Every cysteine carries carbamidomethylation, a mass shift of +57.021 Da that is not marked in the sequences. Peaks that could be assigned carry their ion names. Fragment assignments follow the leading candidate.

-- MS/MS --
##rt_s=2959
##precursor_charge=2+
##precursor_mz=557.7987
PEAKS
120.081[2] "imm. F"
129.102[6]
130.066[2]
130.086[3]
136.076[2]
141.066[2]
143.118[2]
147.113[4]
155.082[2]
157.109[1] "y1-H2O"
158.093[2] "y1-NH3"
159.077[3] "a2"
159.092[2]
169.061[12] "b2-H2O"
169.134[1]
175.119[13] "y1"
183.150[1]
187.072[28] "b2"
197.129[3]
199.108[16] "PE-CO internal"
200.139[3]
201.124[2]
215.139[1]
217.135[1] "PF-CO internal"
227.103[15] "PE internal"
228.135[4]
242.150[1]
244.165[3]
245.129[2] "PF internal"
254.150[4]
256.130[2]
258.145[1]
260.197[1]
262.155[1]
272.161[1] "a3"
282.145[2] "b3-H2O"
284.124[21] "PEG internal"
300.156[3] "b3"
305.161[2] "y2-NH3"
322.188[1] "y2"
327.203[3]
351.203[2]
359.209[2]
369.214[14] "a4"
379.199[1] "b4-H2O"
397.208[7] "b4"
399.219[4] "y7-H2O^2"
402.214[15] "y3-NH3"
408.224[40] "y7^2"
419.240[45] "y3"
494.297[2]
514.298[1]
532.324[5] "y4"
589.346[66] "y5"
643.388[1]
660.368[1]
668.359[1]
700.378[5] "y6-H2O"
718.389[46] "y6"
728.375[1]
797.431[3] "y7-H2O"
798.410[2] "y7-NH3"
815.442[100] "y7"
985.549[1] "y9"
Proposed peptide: EGLPEGIPFR, 0.99
Elemental formula: C51H79N13O15
Calculated mass: 1113.5819 Da
Precursor error: +0.9 ppm
Intensity explained: 88%
Bond coverage: 9 of 9
Protein match: General transcription factor II-I (GTF2I, P78347)
Organism: Homo sapiens
Measured neutral mass: 1113.583 Da
Residues the ladder does not order: none

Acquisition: The sample was taken from Homo sapiens. Sample details: clinical group: histologically normal; time: adult; material: monocytes; extract: basic reversed-phase peptide fractionation; method: basic reversed-phase fractionation, LTQ Orbitrap Elite; fraction: 09. The fragmentation method was HCD.